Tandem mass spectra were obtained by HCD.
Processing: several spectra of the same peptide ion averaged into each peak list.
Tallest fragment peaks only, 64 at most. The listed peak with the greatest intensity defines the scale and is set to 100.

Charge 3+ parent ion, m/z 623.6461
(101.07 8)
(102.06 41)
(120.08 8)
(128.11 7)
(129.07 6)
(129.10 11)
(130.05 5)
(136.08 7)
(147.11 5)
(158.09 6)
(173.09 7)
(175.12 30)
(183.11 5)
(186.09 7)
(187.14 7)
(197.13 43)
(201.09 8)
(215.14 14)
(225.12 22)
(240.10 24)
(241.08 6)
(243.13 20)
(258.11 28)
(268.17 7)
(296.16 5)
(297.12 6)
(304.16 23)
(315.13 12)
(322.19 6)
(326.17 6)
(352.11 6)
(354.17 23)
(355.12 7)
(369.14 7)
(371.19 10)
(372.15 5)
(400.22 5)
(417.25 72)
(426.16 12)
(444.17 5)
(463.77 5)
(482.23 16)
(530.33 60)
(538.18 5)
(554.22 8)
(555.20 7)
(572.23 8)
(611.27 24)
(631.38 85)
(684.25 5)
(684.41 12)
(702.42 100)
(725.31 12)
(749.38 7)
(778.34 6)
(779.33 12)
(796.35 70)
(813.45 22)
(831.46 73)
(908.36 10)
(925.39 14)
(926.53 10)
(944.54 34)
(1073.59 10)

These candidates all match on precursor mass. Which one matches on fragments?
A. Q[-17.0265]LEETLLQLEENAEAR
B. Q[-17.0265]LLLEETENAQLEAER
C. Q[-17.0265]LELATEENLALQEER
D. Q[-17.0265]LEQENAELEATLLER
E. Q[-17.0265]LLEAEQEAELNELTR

Answer: D

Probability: 99%
Labelled peaks:
702.42 y6
631.38 y5
831.46 y7
417.25 y3
796.35 b7
530.33 y4
197.13 a2
102.06 immonium E
944.54 y8
175.12 y1
258.11 int EQ
240.10 int EQ-H2O
611.27 b5
304.16 y2
354.17 b3
225.12 b2
813.45 y7-H2O
243.13 int LE
482.23 b4
925.39 b8
215.14 int TL
779.33 b7-NH3
684.41 y6-H2O
315.13 int ENA
725.31 b6
1073.59 y9
908.36 b8-NH3
371.19 int LEQ
926.53 y8-H2O
201.09 int AE
101.07 immonium Q
186.09 int NA
173.09 int AT
187.14 int TL-CO
749.38 y13-H2O 2+
778.34 b7-H2O
297.12 int ENA-H2O
158.09 y1-NH3
326.17 a3
372.15 int QEN
463.77 y8-H2O 2+
444.17 int ENAE
400.22 y3-NH3